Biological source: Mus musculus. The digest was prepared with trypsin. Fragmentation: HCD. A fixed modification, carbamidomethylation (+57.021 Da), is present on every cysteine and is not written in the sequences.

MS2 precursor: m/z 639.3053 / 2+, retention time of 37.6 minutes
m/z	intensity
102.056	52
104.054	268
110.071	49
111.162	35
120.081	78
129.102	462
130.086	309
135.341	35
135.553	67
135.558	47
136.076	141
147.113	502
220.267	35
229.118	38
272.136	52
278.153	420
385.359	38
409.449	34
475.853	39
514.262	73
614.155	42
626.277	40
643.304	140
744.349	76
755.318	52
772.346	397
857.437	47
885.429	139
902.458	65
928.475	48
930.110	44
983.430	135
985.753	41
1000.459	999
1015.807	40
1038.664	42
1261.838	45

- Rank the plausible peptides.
  RDLEEELDMK, 99%

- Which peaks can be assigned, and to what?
  147.113 = y1, 278.153 = y2, 272.136 = b2, 514.262 = b4, 643.304 = b5, 772.346 = b6, 885.429 = b7, 1000.459 = b8, 129.102 = y1-H2O, 130.086 = y1-NH3, 626.277 = b5-NH3, 755.318 = b6-NH3, 983.430 = b8-NH3, 744.349 = a6, 857.437 = a7, 229.118 = internal-DL, 102.056 = imm(E), 104.054 = imm(M)

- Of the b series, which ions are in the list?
  b2, b4, b5, b6, b7 and b8.